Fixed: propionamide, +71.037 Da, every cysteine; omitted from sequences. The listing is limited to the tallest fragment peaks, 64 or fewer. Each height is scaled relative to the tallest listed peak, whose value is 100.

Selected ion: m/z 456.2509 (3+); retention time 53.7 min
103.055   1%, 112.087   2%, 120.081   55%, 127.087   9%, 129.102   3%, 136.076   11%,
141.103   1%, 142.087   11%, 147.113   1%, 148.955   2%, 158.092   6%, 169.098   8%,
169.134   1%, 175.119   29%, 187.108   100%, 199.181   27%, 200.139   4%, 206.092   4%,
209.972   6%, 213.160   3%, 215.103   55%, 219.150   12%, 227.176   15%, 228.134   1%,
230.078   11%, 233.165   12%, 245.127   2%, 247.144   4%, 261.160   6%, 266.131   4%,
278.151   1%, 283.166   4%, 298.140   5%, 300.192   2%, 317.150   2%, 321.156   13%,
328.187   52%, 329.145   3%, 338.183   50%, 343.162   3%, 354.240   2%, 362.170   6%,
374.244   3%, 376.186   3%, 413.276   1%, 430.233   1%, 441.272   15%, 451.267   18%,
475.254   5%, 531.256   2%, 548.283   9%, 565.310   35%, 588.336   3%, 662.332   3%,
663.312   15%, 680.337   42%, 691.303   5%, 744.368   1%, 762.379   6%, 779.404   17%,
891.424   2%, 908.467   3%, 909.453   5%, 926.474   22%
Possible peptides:
1) DVLLFVDNIYR 99%
Modifications: none
Chemical formula: C64H99N15O18
Monoisotopic mass: 1365.7293 Da
Error: +1.2 ppm
Share of listed intensity explained: 89%
Bonds covered: 9 of 10
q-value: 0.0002
Precursor neutral mass: 1365.731 Da
Order not shown by the fragments: D1-V2
Assignments: R-NH3 immonium (112.09), F immonium (120.08), Y immonium (136.08), y1-NH3 (158.09), y1 (175.12), a2 (187.11), internal LL-CO (199.18), internal NI-CO (200.14), internal VL (213.16), b2 (215.10), internal FV-CO (219.15), internal LL (227.18), internal NI (228.13), internal DN (230.08), internal LF-CO (233.17), internal FV (247.14), internal LF (261.16), a3 (300.19), y2-NH3 (321.16), b3 (328.19), internal VDN (329.15), y2 (338.18), internal DNI (343.16), internal FVD (362.17), internal LLF (374.24), a4 (413.28), b4 (441.27), y3 (451.27), internal LFVD (475.25), y4-NH3 (548.28), y4 (565.31), b5 (588.34), y5-H2O (662.33), y5-NH3 (663.31), y5 (680.34), y6-NH3 (762.38), y6 (779.40), y7-H2O (908.47), y7-NH3 (909.45), y7 (926.47)

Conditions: Proteins were proteolysed with trypsin. Note that the instrument was Q Exactive.